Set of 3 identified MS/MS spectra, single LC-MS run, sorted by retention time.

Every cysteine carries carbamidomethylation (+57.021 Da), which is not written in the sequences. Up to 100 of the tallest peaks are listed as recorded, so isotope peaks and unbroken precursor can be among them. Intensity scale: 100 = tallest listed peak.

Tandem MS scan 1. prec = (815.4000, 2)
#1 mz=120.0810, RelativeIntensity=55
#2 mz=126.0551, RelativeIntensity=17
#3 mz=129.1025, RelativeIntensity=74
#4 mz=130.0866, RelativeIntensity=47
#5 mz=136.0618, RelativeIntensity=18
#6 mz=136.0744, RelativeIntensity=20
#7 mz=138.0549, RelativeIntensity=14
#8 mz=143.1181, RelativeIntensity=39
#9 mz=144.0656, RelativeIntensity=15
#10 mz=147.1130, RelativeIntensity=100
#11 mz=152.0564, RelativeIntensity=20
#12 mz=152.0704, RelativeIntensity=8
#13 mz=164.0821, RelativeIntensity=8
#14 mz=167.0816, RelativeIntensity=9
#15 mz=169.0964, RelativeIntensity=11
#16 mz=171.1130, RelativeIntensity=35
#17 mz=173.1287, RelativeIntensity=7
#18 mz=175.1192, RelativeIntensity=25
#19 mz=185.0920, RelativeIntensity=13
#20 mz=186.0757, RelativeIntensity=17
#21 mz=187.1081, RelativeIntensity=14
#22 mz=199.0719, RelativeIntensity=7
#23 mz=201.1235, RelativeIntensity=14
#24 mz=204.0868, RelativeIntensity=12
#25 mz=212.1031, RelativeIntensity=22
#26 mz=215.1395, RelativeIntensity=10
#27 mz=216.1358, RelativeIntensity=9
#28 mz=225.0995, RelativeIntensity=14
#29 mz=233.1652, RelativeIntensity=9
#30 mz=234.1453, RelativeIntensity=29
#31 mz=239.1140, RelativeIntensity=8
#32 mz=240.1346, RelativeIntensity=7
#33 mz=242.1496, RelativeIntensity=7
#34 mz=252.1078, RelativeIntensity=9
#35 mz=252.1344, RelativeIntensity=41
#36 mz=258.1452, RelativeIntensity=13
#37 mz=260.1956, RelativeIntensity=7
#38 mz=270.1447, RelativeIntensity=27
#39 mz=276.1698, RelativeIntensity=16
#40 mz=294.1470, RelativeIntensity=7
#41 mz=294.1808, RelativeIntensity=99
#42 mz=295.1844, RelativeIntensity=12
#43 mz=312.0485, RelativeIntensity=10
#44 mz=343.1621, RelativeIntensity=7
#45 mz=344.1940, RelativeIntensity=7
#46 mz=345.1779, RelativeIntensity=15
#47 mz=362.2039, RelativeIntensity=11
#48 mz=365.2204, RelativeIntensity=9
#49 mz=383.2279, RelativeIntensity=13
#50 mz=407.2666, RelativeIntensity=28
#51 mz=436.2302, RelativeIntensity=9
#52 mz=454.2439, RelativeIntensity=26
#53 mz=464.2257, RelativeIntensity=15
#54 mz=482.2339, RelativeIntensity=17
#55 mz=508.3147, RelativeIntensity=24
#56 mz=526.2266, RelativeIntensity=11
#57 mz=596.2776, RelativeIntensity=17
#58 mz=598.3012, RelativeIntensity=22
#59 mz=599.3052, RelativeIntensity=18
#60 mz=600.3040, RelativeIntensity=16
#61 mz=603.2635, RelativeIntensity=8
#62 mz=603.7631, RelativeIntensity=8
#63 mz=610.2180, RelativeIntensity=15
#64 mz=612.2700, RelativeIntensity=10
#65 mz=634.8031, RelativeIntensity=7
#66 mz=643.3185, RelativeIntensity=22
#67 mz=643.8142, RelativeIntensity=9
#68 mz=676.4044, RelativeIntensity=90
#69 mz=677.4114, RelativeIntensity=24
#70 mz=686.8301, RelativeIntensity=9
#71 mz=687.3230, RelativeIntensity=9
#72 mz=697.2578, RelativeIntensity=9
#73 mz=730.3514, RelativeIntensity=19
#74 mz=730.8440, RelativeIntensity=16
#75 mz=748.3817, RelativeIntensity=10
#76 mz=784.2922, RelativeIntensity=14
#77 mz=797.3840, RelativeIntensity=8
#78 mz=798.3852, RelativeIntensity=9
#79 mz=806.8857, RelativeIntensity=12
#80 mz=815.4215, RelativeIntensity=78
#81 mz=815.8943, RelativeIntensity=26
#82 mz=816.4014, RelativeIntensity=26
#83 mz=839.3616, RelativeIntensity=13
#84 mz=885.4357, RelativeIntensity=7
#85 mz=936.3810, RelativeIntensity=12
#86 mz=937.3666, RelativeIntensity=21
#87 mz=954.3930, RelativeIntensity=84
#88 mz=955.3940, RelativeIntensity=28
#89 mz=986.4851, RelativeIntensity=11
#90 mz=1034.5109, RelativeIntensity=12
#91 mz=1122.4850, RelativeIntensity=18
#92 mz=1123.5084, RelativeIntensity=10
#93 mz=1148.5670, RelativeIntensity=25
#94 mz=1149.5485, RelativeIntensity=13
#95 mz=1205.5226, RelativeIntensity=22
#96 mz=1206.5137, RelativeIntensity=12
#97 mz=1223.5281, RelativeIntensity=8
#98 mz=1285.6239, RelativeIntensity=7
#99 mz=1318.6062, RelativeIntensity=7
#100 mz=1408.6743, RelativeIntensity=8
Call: AVSSHNNEDPATLFK
Match probability: 99%
Other contenders: none
Molecular formula: C70H108N20O25
Bonds covered: 12 of 14
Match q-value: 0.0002
Ion assignments:
  147.1130 y1
  294.1808 y2
  407.2666 y3
  508.3147 y4
  676.4044 y6
  1034.5109 y9
  1148.5670 y10
  1285.6239 y11
  643.3185 y11^2
  686.8301 y12^2
  730.3514 y13^2
  171.1130 b2
  258.1452 b3
  345.1779 b4
  482.2339 b5
  596.2776 b6
  839.3616 b8
  954.3930 b9
  526.2266 b10^2
  1122.4850 b11
  1223.5281 b12
  612.2700 b12^2
  129.1025 y1-18
  130.0866 y1-17
  276.1698 y2-18
  634.8031 y11-17^2
  240.1346 b3-18
  464.2257 b5-18
  936.3810 b9-18
  937.3666 b9-17
  1205.5226 b12-18
  603.2635 b12-18^2
  1318.6062 b13-18
  143.1181 a2
  454.2439 a5
  806.8857 prec-17^2
  169.0964 int(PA)
  187.1081 int(VS)
  215.1395 int(TL)
  225.0995 int(SH)
  252.1078 int(HN)
  252.1344 int(PAT-18)
  270.1447 int(PAT)
  383.2279 int(PATL)
  120.0810 imm(F)
  295.1844 y2 13C
  603.7631 b12-18^2 13C
  643.8142 y11^2 13C
  677.4114 y6 13C
  955.3940 b9 13C

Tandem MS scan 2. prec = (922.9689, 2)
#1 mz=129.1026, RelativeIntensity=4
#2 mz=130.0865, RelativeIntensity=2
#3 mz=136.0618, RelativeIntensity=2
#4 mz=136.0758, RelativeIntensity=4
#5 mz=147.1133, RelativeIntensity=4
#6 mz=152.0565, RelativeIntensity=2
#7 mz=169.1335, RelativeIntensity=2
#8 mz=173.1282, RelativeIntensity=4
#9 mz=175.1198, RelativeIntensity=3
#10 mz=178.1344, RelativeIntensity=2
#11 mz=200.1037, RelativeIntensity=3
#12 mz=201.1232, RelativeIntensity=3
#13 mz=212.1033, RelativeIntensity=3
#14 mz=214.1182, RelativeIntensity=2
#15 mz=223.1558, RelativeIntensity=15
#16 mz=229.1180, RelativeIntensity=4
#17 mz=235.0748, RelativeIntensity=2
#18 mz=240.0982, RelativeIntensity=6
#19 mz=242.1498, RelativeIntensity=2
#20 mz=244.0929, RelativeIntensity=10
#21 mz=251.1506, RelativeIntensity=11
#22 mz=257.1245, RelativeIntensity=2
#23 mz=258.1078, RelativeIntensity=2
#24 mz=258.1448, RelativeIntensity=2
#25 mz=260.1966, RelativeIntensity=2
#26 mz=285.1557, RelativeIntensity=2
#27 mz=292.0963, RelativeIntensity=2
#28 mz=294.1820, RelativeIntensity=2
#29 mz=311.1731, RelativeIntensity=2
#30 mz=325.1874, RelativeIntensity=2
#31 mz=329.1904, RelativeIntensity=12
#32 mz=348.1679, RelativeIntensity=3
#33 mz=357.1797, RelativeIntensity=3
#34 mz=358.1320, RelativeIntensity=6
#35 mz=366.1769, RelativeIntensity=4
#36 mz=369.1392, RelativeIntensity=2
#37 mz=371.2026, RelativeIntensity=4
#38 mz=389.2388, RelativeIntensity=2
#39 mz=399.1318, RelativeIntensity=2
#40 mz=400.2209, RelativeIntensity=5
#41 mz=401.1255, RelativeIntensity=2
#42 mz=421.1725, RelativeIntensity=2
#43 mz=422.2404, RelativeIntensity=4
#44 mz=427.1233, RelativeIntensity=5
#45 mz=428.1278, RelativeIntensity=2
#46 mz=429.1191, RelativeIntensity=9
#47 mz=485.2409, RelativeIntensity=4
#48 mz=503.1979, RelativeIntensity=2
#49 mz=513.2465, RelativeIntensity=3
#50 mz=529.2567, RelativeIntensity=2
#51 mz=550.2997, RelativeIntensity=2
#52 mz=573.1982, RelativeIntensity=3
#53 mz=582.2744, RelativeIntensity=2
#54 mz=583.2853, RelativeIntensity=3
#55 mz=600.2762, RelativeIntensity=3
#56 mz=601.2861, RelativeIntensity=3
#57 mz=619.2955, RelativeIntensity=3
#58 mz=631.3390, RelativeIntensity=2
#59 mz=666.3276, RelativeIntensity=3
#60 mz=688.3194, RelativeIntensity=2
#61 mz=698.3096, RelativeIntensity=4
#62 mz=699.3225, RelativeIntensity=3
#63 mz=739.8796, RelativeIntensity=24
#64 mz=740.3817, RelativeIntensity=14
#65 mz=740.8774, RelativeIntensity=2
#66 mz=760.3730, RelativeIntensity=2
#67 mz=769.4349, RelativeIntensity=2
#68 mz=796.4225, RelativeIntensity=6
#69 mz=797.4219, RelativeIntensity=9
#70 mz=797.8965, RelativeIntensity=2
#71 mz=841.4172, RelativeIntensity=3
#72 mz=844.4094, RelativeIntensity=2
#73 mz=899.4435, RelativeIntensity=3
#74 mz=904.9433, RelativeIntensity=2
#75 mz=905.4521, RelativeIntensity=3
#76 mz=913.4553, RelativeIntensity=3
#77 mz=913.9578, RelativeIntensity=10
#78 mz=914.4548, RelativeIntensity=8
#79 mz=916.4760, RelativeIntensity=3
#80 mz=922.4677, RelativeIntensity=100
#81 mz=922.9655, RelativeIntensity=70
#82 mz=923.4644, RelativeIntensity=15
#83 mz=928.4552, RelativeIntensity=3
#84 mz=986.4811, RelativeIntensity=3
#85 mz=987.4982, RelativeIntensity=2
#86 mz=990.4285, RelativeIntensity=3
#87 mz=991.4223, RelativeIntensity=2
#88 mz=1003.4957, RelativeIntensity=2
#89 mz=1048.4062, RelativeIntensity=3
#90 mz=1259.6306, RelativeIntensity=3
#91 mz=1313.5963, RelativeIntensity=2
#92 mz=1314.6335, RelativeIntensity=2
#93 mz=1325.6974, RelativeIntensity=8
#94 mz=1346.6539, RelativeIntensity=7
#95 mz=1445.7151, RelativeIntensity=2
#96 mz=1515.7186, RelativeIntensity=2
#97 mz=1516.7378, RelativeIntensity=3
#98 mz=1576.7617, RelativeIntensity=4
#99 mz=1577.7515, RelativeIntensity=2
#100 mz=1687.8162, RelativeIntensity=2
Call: SLQAVSGSNEQLQQDLK
Match probability: 90%
Other contenders: none
Molecular formula: C76H129N23O30
Bonds covered: 9 of 16
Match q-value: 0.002
Ion assignments:
  147.1133 y1
  260.1966 y2
  631.3390 y5
  1259.6306 y11
  1346.6539 y12
  1445.7151 y13
  1516.7378 y14
  201.1232 b2
  400.2209 b4
  844.4094 b9
  129.1026 y1-18
  130.0865 y1-17
  311.1731 b3-18
  173.1282 a2
  913.9578 prec-18^2
  922.9655 prec^2
  914.4548 prec-18^2 13C
  923.4644 prec^2 13C
Likely co-fragmented peptide: HIDFSLQSPYGGGRPGR (2+), giving y1 175.1198, b2 251.1506, y3 329.1904, b3 366.1769, b4 513.2465, b5 600.2762, b7 841.4172, y9 916.4760, b8 928.4552

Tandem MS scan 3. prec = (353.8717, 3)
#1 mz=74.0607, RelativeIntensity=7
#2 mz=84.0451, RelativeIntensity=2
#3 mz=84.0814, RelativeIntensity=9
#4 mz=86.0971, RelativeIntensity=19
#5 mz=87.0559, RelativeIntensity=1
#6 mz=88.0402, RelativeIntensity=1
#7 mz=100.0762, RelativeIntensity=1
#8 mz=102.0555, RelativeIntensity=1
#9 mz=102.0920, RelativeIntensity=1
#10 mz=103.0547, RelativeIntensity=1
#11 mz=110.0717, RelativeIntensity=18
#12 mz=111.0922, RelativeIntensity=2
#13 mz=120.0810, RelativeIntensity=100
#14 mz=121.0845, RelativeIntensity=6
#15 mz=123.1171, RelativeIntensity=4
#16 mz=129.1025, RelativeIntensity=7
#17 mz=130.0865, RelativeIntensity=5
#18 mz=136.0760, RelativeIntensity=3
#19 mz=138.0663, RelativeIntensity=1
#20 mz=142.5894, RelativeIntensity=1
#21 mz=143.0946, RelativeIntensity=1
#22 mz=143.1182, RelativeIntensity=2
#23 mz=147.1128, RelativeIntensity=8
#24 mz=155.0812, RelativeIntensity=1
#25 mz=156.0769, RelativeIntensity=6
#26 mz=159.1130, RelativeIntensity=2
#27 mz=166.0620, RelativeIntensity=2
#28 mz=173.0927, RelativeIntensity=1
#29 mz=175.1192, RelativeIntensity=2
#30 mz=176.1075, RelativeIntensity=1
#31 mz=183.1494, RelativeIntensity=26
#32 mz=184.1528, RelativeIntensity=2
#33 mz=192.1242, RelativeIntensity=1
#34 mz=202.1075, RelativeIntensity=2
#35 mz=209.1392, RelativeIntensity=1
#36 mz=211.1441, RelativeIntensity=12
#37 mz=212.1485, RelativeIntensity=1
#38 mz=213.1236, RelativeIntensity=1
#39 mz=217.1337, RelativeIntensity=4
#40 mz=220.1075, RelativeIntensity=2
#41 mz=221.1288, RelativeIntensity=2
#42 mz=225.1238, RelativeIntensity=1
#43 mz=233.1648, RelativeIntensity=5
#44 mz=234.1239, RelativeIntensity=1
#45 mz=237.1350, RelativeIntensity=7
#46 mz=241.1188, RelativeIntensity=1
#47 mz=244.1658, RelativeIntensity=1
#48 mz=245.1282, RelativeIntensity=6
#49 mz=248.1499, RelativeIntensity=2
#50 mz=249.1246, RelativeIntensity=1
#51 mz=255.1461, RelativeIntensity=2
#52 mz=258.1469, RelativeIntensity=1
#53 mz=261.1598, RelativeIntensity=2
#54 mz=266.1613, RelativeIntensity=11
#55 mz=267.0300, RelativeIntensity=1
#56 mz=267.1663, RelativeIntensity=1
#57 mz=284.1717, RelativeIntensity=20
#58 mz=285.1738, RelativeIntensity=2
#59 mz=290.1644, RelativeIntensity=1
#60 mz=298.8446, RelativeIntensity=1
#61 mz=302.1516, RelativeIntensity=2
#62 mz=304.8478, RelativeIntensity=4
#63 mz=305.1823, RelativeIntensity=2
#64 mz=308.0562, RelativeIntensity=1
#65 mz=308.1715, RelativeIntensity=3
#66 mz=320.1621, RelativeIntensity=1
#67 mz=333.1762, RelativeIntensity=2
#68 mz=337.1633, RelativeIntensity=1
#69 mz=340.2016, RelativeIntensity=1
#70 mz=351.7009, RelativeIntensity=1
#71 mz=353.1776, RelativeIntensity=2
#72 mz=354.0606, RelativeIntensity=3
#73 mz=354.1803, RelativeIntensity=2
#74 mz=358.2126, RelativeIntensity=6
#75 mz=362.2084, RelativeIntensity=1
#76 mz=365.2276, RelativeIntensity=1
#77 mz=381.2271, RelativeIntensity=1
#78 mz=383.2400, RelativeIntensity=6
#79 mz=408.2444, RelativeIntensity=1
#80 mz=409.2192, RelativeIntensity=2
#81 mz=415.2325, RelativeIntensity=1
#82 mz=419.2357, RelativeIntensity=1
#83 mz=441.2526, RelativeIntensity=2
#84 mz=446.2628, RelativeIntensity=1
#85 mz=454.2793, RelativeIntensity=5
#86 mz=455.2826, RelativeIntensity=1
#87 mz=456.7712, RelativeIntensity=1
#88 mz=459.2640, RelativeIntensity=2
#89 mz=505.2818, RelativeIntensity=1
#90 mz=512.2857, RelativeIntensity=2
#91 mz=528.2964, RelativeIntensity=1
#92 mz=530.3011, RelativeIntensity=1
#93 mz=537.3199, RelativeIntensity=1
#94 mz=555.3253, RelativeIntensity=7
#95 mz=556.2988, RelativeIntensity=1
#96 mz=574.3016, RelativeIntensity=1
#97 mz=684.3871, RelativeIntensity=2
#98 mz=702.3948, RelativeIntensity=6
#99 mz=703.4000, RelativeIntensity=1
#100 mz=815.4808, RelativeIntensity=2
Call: FPLFTAVHK
Match probability: 99%
Other contenders: none
Molecular formula: C53H78N12O11
Bonds covered: 8 of 8
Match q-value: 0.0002
Ion assignments:
  147.1128 y1
  74.0607 y1^2
  284.1717 y2
  142.5894 y2^2
  383.2400 y3
  192.1242 y3^2
  454.2793 y4
  555.3253 y5
  702.3948 y6
  351.7009 y6^2
  815.4808 y7
  408.2444 y7^2
  456.7712 y8^2
  304.8478 y8^3
  245.1282 b2
  358.2126 b3
  505.2818 b4
  129.1025 y1-18
  130.0865 y1-17
  266.1613 y2-18
  365.2276 y3-18
  537.3199 y5-18
  684.3871 y6-18
  340.2016 b3-18
  217.1337 a2
  530.3011 prec^2
  155.0812 int(TA-18)
  173.0927 int(TA)
  183.1494 int(PL-28)
  209.1392 int(VH-28)
  211.1441 int(PL)
  221.1288 int(FT-28)
  233.1648 int(LF-28)
  237.1350 int(VH)
  249.1246 int(FT)
  261.1598 int(LF)
  302.1516 int(FTA-18)
  308.1715 int(AVH)
  320.1621 int(FTA)
  362.2084 int(LFT)
  409.2192 int(TAVH)
  459.2640 int(PLFT)
  84.0814 imm(K-17)
  86.0971 imm(L/I)
  110.0717 imm(H)
  120.0810 imm(F)
  121.0845 imm(F) 13C
  184.1528 int(PL-28) 13C
  212.1485 int(PL) 13C
  267.1663 y2-18 13C
  285.1738 y2 13C
  305.1823 y8^3 13C
  455.2826 y4 13C
  703.4000 y6 13C

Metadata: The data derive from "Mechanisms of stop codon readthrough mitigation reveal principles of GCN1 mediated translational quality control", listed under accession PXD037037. The study covers Caenorhabditis elegans and Homo sapiens. Proteins were proteolysed with trypsin. Mass spectrometer: Q Exactive HF. Fragmentation method: HCD.